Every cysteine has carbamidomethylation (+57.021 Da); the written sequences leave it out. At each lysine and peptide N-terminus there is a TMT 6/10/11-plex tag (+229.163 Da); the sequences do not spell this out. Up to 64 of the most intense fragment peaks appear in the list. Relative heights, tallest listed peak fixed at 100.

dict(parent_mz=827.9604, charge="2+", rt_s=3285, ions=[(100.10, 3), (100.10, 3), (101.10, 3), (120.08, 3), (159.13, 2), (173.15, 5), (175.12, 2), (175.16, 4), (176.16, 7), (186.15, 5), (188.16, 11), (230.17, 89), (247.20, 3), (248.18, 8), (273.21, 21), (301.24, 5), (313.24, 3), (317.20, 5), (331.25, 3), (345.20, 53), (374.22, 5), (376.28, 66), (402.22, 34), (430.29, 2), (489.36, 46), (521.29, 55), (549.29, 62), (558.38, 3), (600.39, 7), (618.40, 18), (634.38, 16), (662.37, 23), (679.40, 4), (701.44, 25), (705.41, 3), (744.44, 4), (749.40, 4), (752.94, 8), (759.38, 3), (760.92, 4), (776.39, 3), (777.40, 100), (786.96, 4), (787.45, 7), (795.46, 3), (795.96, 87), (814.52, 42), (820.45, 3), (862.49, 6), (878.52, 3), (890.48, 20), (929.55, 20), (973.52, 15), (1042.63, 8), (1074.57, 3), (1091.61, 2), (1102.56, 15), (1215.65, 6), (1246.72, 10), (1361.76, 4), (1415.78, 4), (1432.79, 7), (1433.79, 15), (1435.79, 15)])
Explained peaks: 376.28 y1 | 489.36 y2 | 618.40 y3 | 878.52 y5 | 345.20 b1 | 402.22 b2 | 549.29 b3 | 662.37 b4 | 777.40 b5 | 890.48 b6 | 600.39 y3-H2O | 701.44 y4-CH4SO | 814.52 y5-CH4SO | 929.55 y6-CH4SO | 1042.63 y7-CH4SO | 1246.72 y9-CH4SO | 759.38 b5-H2O | 973.52 b7-CH4SO | 1102.56 b8-CH4SO | 1215.65 b9-CH4SO | 317.20 a1 | 374.22 a2 | 521.29 a3 | 634.38 a4 | 749.40 a5 | 862.49 a6 | 795.96 parent-CH4SO++ | 120.08 imm. F | 230.17 tag ion
Peptide call: DGFIDLM[+15.9949]ELK
Estimated confidence: very high
Close rivals: none found
Chemical formula: C69[13C]8H125N13[15N]2O22S
Monoisotopic mass: 1653.9053 Da
Precursor mass error: +0.5 ppm
Backbone bonds with an ion: 9 of 9
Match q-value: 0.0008
Order not shown by the fragments: none

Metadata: Organism(s): Mus musculus. Conditions of this sample: strain: C57BL/6 background; material: tibialis anterior muscle; health: mixed: healthy and Duchenne muscular dystrophy models; time: 80 weeks of age; multiplexed genotypes: wild type, mdx, mdx52 (3 mice each); fraction: IEF fraction 16. Peptides were produced with trypsin as the protease. Instrument used: Q Exactive. Fragmentation used: HCD.